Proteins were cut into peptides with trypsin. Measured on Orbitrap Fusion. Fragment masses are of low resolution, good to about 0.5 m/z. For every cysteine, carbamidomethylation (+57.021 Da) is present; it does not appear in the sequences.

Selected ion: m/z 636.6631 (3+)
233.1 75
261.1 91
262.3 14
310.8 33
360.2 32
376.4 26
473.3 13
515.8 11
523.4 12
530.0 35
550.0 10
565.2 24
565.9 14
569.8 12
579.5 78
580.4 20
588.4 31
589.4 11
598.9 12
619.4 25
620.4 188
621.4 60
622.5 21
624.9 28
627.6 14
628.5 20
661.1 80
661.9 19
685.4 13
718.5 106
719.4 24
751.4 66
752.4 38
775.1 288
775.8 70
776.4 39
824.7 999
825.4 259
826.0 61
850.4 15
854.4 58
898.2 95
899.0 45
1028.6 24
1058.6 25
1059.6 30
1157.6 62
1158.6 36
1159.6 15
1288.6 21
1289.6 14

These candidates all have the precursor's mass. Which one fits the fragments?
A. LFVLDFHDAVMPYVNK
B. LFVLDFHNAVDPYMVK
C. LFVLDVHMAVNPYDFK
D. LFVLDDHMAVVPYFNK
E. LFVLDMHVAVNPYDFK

A = LFVLDFHDAVMPYVNK. Matched b and y fragment ions: 20 for A, 11 for B, 10 for C, 10 for D and 11 for E.

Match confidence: very strong, 99%
Peak labels: a2 at 233.1, y2 or b2 at 261.1, y5 2+ at 310.8, y6 2+ at 376.4, b4 at 473.3, b9 2+ at 530.0, b10 2+ at 579.5, b5 at 588.4, b5 isotope at 589.4, y5 at 620.4, y5 isotope at 621.4, y11 2+ at 661.1, y12 2+ at 718.5, y6 at 751.4, y6 isotope at 752.4, y13 2+ or b13 2+ at 775.1, y14 2+ or b14 2+ at 824.7, b7-H2O at 854.4, y15 2+ at 898.2, b9 at 1058.6, b10 at 1157.6, b10 isotope at 1158.6, b11 at 1288.6, b11 isotope at 1289.6